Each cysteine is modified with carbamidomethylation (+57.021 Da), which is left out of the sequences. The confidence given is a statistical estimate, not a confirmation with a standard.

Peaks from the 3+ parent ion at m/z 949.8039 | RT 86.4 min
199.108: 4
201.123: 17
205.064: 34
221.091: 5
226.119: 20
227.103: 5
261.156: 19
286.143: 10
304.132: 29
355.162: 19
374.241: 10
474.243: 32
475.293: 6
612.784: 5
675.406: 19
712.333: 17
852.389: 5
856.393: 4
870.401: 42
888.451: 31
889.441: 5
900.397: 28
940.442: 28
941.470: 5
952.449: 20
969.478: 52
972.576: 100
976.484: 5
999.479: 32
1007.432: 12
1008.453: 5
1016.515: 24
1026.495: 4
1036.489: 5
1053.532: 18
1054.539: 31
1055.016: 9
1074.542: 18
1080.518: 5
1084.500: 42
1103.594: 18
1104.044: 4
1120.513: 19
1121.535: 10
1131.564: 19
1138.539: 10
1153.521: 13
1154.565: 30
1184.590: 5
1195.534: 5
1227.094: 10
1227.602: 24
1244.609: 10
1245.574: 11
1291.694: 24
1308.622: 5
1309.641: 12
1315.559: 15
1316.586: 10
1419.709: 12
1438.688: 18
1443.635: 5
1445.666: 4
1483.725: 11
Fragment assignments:
| m/z | ion |
|---|---|
| 261.156 | y3 +GGK |
| 374.241 | y4 +I |
| 475.293 | y5 +T |
| 675.406 | y7 +SL |
| 972.576 | y10 +PTV |
| 1291.694 | y13 +STM |
| 1227.094 | y24++ |
| 712.333 | b7 |
| 870.401 | b9 +SA |
| 969.478 | b10 +V |
| 1084.500 | b11 +D |
| 1315.559 | b13 +CA |
| 1443.635 | b14 +Q |
| 1016.515 | y20-NH3++ |
| 852.389 | b9-H2O |
| 1227.602 | y24++ 13C |
Peptide: LPSPMGESAVDCAQLSTMPTVSLTIGGK
Conf.: confident
Calculated monoisotopic mass: 2846.3864 Da
Mass error: +1.2 ppm
Measured neutral mass: 2846.390 Da

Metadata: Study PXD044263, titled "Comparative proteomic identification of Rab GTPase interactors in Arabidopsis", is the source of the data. organism=Arabidopsis thaliana. The sample: strain: Col-0; material: roots; treatment: naphthyl acetic acid; dose: 5 µM; time: 3 days after treatment (17 days growth); medium: 0.3x Murashige and Skoog, 1% sucrose, liquid; extract: anti-GFP co-immunoprecipitation of crosslinked microsomes. The peptides come from proteins digested with trypsin. Mass spectrometer used: Q Exactive.